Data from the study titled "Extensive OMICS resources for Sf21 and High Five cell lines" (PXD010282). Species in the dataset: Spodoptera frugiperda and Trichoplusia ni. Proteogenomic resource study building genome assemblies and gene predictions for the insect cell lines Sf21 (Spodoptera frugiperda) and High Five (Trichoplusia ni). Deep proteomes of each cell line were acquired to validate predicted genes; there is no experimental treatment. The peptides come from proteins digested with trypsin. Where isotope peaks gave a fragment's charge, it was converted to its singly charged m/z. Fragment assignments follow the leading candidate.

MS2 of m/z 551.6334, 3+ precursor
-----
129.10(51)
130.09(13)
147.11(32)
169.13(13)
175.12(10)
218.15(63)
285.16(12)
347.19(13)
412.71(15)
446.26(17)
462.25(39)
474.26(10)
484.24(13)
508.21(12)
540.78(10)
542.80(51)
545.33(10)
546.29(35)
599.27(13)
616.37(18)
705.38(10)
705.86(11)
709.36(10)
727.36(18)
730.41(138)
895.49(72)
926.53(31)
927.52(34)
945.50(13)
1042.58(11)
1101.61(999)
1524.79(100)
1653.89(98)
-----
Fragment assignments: 129.10 = y1-H2O+, 130.09 = y1-NH3+, 147.11 = y1+, 218.15 = y2+, 285.16 = internal-VNA, 347.19 = y3+, 412.71 = b7++, 446.26 = y4+, 462.25 = b8++, 484.24 = b4+, 545.33 = y5+, 599.27 = internal-PEEKD, 616.37 = y6+, 705.86 = y13-NH3++, 709.36 = b6-H2O+, 727.36 = b6+, 730.41 = y7+, 926.53 = y9+, 1524.79 = y14+
ID: KPEEKDPVNAVVEAK
Posterior probability: 99%
Mods: none
Monoisotopic mass: 1651.8781 Da
Cleavages seen: 11 of 14
Source protein: CCR4-NOT transcription complex subunit 11 (LOC113502199, A0A7E5WFH6)
Organism: Trichoplusia ni
Measured neutral mass: 1651.878 Da